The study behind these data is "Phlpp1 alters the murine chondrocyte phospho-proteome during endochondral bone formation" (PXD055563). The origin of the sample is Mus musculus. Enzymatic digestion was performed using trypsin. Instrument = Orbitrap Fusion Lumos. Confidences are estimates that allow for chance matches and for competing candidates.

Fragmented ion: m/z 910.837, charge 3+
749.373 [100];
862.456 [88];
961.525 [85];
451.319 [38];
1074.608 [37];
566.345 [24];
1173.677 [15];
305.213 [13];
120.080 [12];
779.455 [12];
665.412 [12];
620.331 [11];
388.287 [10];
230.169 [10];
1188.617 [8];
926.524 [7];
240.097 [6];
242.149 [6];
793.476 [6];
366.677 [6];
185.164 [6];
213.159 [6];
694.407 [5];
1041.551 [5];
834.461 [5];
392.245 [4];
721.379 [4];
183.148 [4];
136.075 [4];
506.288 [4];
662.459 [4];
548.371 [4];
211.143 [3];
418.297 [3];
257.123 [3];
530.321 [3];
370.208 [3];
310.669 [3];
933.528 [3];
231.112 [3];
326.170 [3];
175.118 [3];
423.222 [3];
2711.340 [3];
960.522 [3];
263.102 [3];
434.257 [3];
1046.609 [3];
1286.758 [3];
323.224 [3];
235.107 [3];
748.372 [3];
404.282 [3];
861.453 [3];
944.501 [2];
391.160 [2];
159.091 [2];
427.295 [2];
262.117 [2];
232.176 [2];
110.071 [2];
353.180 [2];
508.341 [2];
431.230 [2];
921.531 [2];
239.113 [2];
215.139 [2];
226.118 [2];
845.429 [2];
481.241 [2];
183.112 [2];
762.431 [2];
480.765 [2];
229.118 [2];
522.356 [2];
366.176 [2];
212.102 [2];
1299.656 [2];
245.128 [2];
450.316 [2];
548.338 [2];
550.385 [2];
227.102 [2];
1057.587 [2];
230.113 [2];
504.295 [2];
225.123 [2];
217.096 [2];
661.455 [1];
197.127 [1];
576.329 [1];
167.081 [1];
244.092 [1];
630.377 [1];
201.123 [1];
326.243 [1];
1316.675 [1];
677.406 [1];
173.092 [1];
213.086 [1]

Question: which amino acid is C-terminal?
K (lysine).

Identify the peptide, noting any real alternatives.
- [TMTpro]-SNNEIVLVLQQFDFNVDK[TMTpro] 99%

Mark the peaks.
749.373 b4; 862.456 b5; 961.525 b6; 451.319 y1; 1074.608 b7; 566.345 y2; 1173.677 b8; 305.213 cleaved tag; 120.080 immonium F; 779.455 y4; 665.412 y3; 620.331 b3; 1188.617 y7; 926.524 y5; 242.149 int. LQ; 185.164 int. IV-CO; 213.159 int. IV; 1041.551 y6; 834.461 a5; 392.245 b1; 721.379 a4; 506.288 b2; 257.123 int. QQ; 370.208 int. LQQ; 933.528 a6; 263.102 int. FD; 1046.609 a7; 1286.758 b9; 235.107 int. FD-CO; 944.501 b6-NH3; 391.160 int. QFD; 262.117 int. FN; 845.429 b5-NH3; 762.431 y4-NH3; 1299.656 y8-NH3; 548.338 y2-H2O; 1057.587 b7-NH3; 244.092 int. NE; 326.243 int. IVL; 1316.675 y8

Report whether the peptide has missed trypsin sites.
Count: 0.

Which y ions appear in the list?
y1, y2, y3, y4, y5, y6, y7 and y8.

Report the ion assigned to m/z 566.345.
m/z 566.345 is assigned as y2, that is, the last 2 residues (DK), charge 1+.

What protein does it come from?
SPATS2-like protein (Spats2l, Q91WJ7), residues 25 to 42.